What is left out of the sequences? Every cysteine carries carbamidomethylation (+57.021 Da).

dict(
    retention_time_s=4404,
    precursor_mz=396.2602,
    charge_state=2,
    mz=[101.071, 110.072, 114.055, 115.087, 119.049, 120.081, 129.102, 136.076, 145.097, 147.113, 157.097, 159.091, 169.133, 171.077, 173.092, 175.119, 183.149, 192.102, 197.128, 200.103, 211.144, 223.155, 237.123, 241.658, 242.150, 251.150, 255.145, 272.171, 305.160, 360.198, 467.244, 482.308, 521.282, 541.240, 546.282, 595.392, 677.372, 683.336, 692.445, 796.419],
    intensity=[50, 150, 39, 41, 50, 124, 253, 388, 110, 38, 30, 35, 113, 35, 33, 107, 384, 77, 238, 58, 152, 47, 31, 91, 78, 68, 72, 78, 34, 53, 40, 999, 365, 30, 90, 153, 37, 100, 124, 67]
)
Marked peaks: 169.133 -> a2, 175.119 -> y1, 197.128 -> b2, 241.658 -> y4++, 255.145 -> y2-NH3, 272.171 -> y2, 482.308 -> y4, 595.392 -> y5, 692.445 -> y6
Top candidate: VPIPIPR, very strong
PTMs: none
Elemental formula: C38H66N10O8
Precursor mass error: -0.8 ppm
Explained intensity: 39%
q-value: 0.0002
Precursor neutral mass: 790.506 Da
Order not fixed by the main ion series: P4-I5

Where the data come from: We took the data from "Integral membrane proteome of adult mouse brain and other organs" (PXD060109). Origin (species): Mus musculus. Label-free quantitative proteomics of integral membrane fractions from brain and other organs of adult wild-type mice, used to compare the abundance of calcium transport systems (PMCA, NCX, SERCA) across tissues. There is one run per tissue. Sample conditions: genotype: wild type; material: kidney; extract: integral membrane fraction (carbonate-extracted); time: adult. Protease used: trypsin.